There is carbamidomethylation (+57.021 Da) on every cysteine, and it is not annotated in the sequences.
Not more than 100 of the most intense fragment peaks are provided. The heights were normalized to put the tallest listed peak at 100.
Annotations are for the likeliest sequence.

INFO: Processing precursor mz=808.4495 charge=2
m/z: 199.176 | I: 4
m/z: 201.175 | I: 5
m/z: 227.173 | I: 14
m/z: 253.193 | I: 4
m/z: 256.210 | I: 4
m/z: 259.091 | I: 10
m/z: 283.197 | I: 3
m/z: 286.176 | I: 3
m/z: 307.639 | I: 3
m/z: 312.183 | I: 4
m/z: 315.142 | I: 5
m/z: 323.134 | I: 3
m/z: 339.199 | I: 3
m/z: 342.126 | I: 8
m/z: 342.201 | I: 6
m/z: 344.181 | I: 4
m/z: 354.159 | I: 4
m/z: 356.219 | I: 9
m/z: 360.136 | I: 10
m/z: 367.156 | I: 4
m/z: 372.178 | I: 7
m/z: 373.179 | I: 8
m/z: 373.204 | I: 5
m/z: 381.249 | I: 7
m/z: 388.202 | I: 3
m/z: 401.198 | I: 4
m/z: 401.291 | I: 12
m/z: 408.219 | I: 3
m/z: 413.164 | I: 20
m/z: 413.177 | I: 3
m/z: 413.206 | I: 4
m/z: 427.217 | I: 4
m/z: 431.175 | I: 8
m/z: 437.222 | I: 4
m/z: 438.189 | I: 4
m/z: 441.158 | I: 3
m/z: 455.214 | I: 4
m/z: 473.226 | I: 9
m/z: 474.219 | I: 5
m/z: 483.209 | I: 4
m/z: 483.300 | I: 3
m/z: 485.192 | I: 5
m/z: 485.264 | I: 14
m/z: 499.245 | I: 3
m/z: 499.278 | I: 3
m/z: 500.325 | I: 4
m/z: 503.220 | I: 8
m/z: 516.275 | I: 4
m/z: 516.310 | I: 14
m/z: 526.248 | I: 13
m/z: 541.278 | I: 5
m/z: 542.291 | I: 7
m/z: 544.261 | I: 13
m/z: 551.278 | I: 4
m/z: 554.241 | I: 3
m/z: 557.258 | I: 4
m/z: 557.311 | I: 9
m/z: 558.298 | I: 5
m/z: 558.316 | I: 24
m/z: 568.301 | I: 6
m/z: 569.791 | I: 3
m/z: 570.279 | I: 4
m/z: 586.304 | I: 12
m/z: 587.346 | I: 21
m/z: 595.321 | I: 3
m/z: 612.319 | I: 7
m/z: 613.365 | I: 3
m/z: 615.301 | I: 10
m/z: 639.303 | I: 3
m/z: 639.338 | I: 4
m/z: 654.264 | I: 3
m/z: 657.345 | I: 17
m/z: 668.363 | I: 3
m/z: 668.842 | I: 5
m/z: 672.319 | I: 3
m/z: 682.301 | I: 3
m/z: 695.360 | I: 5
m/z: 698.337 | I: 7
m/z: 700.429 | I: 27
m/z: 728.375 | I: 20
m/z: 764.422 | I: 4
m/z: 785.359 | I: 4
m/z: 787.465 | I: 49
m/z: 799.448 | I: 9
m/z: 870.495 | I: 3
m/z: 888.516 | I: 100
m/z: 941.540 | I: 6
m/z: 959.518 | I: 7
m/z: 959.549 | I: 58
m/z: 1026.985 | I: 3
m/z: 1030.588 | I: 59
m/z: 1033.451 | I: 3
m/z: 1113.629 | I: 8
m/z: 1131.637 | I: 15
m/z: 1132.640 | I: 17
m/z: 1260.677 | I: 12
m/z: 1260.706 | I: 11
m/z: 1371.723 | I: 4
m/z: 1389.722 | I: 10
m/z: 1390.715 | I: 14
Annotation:
- 401.29: y3 +ILR
- 516.31: y4 +D
- 587.35: y5 +A
- 700.43: y6 +L
- 787.47: y7 +S
- 888.52: y8 +T
- 959.55: y9 +A
- 1030.59: y10 +A
- 1131.64: y11 +T
- 1260.68: y12 +Q(deam)
- 1389.72: y13 +E
- 695.36: y13^2+
- 227.17: b2 +II
- 356.22: b3 +E
- 485.26: b4 +Q(deam)
- 586.30: b5 +T
- 657.35: b6 +A
- 728.38: b7 +A
- 499.28: y4-NH3
- 870.50: y8-H2O
- 941.54: y9-H2O
- 1113.63: y11-H2O
- 557.31: y11-H2O^2+
- 1371.72: y13-H2O
- 568.30: b5-H2O
- 639.34: b6-H2O
- 799.45: precursor-H2O^2+
- 259.09: int EQ(deam)
- 342.13: int EQ(deam)T-H2O
- 342.20: int DIL
- 360.14: int EQ(deam)T
- 372.18: int IEQ(deam)
- 373.20: int ATSL
- 431.18: int EQ(deam)TA
- 473.23: int IEQ(deam)T
- 1132.64: y11 M+1
- 1390.72: y13 M+1
Potential peptides:
1. IIEQ(deam)TAATSLADILR (prob. 0.99)
Modified residues: deamidation on Q4; Monoisotopic mass: 1614.8829 Da; Precursor mass error: +1.0 ppm; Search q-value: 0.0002; Source protein: TonB-dependent receptor (CCNA_00028, A0A0H3C5S7); Protein's organism: Caulobacter vibrioides; Residues the ladder does not order: I13-R15

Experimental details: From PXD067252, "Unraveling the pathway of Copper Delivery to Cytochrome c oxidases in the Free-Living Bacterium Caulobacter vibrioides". The sample was sourced from Caulobacter vibrioides NA1000. Sample details: strain: NA1000; material: whole cells. Proteins were cut into peptides with trypsin. The instrument used was timsTOF Pro.